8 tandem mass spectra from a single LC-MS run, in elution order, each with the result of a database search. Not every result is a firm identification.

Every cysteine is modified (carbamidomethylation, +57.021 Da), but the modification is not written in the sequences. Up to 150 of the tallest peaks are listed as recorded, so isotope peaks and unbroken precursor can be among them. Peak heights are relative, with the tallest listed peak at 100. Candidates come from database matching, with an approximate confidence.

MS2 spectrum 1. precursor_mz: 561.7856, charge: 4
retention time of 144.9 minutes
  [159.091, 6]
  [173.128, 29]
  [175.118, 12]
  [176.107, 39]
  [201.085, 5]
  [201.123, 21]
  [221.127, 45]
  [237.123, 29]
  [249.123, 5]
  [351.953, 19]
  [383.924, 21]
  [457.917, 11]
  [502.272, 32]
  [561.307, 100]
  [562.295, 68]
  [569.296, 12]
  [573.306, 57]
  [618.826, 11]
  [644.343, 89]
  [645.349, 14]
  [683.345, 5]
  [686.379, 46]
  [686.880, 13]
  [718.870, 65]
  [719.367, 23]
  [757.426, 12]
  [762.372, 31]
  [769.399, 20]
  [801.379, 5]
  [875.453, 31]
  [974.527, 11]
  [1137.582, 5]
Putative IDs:
* TYSVHAAALEADGQALAAAQQR via the M+2 peak - 90%
Fragment assignments: y6+ at 644.343, y5+ at 573.306, y4+ at 502.272, a2+ at 237.123, y6+ iso1 at 645.349, y7+ at 757.426, y1+ at 175.118, b8+ at 801.379

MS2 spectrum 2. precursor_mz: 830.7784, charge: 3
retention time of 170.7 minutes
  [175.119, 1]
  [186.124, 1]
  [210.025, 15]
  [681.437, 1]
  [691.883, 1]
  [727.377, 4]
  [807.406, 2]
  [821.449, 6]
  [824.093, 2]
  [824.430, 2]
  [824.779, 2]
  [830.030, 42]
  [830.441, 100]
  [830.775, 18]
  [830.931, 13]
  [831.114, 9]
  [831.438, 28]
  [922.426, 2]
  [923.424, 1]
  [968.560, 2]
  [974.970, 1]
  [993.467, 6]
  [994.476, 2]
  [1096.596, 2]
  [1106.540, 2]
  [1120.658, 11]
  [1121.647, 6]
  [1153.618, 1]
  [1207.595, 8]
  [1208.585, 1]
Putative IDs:
* RIAQVLSAEQGKTLADAEGDIFR via the M+2 peak - 85%
* RIAQVLSAEQGKTIADAEGDIFR via the M+2 peak - 5%
Mass alone cannot separate the I and L versions.
Fragment assignments, assuming the first: y11+ at 1207.595, y9+ at 993.467, y10+ at 1106.540, b9+ at 968.560, b10+ at 1096.596, parent-H2O+++ at 824.093, parent-H2O+++ iso1 at 824.430, y8+ at 922.426, y7+ at 807.406, y9+ iso1 at 994.476, b6+ at 681.437, b11+ at 1153.618, b13++ at 691.883, y1+ at 175.119, y8+ iso1 at 923.424

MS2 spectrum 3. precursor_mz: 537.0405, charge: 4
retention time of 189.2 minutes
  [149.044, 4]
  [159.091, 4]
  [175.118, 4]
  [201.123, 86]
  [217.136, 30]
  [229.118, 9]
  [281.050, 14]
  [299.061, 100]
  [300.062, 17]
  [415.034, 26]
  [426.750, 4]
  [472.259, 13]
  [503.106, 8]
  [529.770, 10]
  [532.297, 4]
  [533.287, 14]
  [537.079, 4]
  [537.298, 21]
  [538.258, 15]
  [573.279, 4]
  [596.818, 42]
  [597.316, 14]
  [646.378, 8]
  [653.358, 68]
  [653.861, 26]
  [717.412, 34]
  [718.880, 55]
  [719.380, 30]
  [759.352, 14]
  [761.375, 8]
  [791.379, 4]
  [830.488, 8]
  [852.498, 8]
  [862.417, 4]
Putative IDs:
* DIDPDRFKNNVLALSDLAK via the M+1 peak - 90%
Fragment assignments: a2+ at 201.123, y7+ at 717.412, y5+ at 533.287, b2+ at 229.118, y8+ at 830.488, y6+ at 646.378, parent-H2O++++ at 532.297

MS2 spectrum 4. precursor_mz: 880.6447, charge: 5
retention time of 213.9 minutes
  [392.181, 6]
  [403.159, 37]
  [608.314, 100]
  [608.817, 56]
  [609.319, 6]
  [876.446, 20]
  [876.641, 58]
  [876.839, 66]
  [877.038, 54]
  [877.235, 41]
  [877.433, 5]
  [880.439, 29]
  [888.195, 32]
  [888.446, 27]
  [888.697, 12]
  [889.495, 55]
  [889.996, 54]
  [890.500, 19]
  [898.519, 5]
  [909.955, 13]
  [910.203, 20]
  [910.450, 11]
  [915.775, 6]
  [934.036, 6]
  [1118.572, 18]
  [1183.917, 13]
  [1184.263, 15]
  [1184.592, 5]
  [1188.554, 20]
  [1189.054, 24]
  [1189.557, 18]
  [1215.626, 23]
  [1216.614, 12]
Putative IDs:
* QQYLDLSPLLGSSHIPADKPQFCEVDKNPPFDLGELAEK via the M+3 peak - 55%
Fragment assignments: y11++ at 608.314, parent-NH3^5 iso1 at 876.839, parent-NH3^5 at 876.641, y11++ iso1 at 608.817, parent-NH3^5 iso2 at 877.038, parent-NH3^5 iso3 at 877.235, b3-NH3+ at 403.159, y11+ at 1215.626, parent-H2O^5 at 876.446, y10+ at 1118.572, y11++ iso2 at 609.319, internal YLD at 392.181

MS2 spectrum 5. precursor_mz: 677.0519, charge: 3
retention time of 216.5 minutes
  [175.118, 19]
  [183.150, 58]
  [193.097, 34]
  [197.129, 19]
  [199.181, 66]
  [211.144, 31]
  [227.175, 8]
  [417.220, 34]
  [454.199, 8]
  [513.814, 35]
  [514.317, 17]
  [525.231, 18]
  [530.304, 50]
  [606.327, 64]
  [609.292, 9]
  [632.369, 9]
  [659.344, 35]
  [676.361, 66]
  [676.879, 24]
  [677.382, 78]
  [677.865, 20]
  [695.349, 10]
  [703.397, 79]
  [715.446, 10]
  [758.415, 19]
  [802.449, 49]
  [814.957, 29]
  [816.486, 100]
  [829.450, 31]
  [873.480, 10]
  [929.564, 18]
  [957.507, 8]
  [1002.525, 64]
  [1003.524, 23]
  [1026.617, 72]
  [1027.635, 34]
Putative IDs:
* KVSGSFPVAEPLLALDSLGK via the M+1 peak - 90%
Fragment assignments: y8+ at 816.486, y7+ at 703.397, y10+ at 1026.617, internal LL-CO at 199.181, b10+ at 1002.525, b6+ at 606.327, b8+ at 802.449, y10++ at 513.814, b2-NH3+ at 211.144, b10+ iso1 at 1003.524, internal PV at 197.129, y9+ at 929.564, y10++ iso1 at 514.317, b9+ at 873.480, y6+ at 632.369, internal LL at 227.175

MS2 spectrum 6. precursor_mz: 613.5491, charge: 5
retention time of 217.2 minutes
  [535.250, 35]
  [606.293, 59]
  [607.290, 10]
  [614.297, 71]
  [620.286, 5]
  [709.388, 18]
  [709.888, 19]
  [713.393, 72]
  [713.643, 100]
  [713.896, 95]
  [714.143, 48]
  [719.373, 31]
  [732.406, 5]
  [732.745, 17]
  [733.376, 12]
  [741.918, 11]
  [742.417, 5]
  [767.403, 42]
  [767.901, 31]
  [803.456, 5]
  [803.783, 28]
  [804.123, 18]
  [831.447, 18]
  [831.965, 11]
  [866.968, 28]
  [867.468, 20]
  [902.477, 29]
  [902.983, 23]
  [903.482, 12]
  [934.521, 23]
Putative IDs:
* VITNNLHVAAILAAKDDFEVLVAGGTVRR via the M+1 peak - 60%
Fragment assignments: y14++ at 767.403, y14++ iso1 at 767.901, y17++ at 902.477, y23+++ iso1 at 803.783, y16++ at 866.968, y17++ iso1 at 902.983, y16++ iso1 at 867.468, y13++ at 709.888, y15++ at 831.447, y23+++ iso2 at 804.123, y17++ iso2 at 903.482, y23+++ at 803.456

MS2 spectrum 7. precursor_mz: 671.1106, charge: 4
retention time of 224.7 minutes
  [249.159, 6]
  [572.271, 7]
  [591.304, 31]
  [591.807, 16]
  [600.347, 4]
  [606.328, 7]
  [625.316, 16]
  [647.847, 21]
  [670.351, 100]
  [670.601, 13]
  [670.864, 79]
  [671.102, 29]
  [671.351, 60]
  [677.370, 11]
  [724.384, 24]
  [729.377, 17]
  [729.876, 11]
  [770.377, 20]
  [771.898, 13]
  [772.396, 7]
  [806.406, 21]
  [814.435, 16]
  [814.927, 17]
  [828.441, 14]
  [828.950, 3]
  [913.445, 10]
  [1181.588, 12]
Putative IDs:
* VAAQQASGGLGLGLYISEQIVQAHGGR via the M+1 peak - 90%
Fragment assignments: parent++++ at 670.864, y11++ at 591.304, y7+ at 724.384, y12++ at 647.847, b9+ at 770.377, y13++ at 729.377, y15++ at 814.435, y6+ at 625.316, y11++ iso1 at 591.807, y13++ iso1 at 729.876

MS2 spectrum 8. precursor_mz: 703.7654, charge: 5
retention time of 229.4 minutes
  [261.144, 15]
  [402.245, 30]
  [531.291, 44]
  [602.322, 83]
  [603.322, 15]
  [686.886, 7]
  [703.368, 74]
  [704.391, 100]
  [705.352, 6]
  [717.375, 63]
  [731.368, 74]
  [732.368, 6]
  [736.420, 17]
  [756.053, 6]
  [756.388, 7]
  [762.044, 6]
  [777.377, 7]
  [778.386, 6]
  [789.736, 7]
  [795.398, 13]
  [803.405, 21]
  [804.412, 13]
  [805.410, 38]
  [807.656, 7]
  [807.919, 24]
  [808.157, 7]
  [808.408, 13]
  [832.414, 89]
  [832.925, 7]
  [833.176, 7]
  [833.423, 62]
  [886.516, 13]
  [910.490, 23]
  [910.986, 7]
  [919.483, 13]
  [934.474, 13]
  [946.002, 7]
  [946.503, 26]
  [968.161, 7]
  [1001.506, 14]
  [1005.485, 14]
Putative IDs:
* ALTPEVFAEKVEAEMVHLRGGTTTLTEAEVQR via the M+2 peak - 60%
Fragment assignments: y7+ at 832.414, y5+ at 602.322, parent^5 at 703.368, y6+ at 731.368, y7+ iso1 at 833.423, y4+ at 531.291, y3+ at 402.245, y15-NH3++ at 807.919, y5+ iso1 at 603.322, y26+++ at 968.161, y6+ iso1 at 732.368

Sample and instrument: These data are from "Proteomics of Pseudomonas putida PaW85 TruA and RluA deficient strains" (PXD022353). Species of origin: Pseudomonas putida KT2440. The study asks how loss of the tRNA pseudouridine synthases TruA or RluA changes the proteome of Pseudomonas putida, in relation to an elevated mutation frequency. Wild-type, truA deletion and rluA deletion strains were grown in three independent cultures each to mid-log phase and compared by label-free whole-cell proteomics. Sample conditions: strain: PaW85 (KT2440 isogenic); material: whole cells; genotype: truA deletion; medium: M9 glucose + casamino acids; time: mid-log phase. The proteins had been digested by trypsin. The experiment used LTQ Orbitrap XL as its mass spectrometer.